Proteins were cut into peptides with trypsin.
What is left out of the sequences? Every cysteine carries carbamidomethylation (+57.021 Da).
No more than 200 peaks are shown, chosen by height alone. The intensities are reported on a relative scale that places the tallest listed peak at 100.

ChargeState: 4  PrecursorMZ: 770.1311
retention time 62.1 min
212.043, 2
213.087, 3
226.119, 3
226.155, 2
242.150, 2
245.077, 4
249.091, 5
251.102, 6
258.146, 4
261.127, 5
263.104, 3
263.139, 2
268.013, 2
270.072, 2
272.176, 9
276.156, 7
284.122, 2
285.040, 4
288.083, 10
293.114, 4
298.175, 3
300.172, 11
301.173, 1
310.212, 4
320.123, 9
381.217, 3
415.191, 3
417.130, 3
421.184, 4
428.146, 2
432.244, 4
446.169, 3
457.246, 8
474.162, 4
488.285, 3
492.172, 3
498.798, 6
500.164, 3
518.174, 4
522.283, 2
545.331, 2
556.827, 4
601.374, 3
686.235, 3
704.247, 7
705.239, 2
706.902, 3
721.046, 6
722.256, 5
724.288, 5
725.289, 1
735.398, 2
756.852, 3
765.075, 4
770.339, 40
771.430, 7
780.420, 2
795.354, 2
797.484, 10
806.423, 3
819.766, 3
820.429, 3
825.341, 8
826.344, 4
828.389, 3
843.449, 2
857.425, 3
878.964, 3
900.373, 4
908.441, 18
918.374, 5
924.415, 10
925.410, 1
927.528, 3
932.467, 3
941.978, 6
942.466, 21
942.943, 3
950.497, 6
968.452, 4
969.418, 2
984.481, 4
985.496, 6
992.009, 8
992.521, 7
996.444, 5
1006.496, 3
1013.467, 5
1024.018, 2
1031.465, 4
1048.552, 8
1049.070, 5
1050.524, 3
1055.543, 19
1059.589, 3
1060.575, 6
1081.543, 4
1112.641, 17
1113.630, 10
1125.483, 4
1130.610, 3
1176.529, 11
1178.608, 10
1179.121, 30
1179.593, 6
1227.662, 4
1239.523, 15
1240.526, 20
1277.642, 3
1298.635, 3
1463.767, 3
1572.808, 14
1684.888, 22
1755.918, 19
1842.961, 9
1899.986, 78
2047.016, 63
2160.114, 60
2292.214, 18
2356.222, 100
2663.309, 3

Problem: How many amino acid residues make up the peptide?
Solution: It contains 29 residues.

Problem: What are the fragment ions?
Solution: y2 +EK = 276.156 | y4 +GV = 432.244 | y5 +I = 545.331 | y8 +RPE = 927.528 | y10 +GK = 1112.641 | y10(2+) = 556.827 | y11 +D = 1227.662 | y15 = 1684.888 | y16 +A = 1755.918 | y17 +S = 1842.961 | y18 +G = 1899.986 | y18(2+) = 950.497 | y19 +M[Oxidation] = 2047.016 | y19(2+) = 1024.018 | y20 +I = 2160.114 | y22 +PV = 2356.222 | y22(2+) = 1178.608 | y23(3+) +T = 819.766 | b3 +GFD = 320.123 | b5 +GD = 492.172 | b7 +ET = 722.256 | b9 +PV = 918.374 | b10 +I = 1031.465 | y2-H2O = 258.146 | y18-NH3(2+) = 941.978 | y19-CH4SO(2+) = 992.009 | y22-CH4SO = 2292.214 | b5-H2O = 474.162 | b7-H2O = 704.247 | b9-H2O = 900.373 | b10-H2O = 1013.467 | DE internal = 245.077 | IM[Oxidation] internal = 261.127 | DGD internal = 288.083 | TPV internal = 298.175 | PVI internal = 310.212 | PVIM[Oxidation] internal = 457.246

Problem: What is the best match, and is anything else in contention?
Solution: GFDGDETPVIM[Oxidation]GSALCALDGKRPEIGVEK (0.99)

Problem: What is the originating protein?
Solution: Elongation factor Tu (SMACR_02588, A0A8S8ZRP3), residues 250 to 278.

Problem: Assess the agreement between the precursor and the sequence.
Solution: Calculated m/z 770.1284 implies an error of +3.5 ppm.

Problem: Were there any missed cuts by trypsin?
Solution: 1 skipped, after K21.